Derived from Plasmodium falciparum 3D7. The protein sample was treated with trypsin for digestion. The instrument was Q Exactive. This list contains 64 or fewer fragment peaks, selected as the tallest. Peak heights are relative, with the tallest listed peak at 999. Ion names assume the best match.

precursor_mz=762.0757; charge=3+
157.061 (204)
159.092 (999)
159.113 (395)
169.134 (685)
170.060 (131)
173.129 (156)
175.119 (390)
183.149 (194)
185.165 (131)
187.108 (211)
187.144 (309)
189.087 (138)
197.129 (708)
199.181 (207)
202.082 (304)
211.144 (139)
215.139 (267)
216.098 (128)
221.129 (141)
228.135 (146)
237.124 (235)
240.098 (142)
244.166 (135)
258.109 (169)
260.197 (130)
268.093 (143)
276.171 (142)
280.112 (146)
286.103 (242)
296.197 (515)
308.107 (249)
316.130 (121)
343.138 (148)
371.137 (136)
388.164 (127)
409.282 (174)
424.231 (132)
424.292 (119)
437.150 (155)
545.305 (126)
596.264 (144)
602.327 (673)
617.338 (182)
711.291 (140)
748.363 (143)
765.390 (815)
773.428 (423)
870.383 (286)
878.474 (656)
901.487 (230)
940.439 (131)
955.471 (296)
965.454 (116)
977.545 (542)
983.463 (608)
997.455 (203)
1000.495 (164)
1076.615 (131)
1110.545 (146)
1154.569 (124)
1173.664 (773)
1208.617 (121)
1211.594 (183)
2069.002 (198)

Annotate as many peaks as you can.
260.197 = y2, 276.171 = b2, 296.197 = int(PVV), 343.138 = int(GGNN), 409.282 = int(PVVL), 424.292 = int(KPVV), 437.150 = int(C[Carbamidomethyl]FE), 545.305 = y5, 602.327 = y6, 748.363 = y7-NH3, 765.390 = y7, 870.383 = b7, 878.474 = y8, 955.471 = a8, 965.454 = b8-H2O, 977.545 = y9, 983.463 = b8, 1076.615 = y10, 1173.664 = y11, 1208.617 = b10

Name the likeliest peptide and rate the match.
{"KFC[Carbamidomethyl]FETGIKPVVLYGGNNIK": "very strong"}

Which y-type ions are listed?
y2, y5, y6, y7, y8, y9, y10 and y11.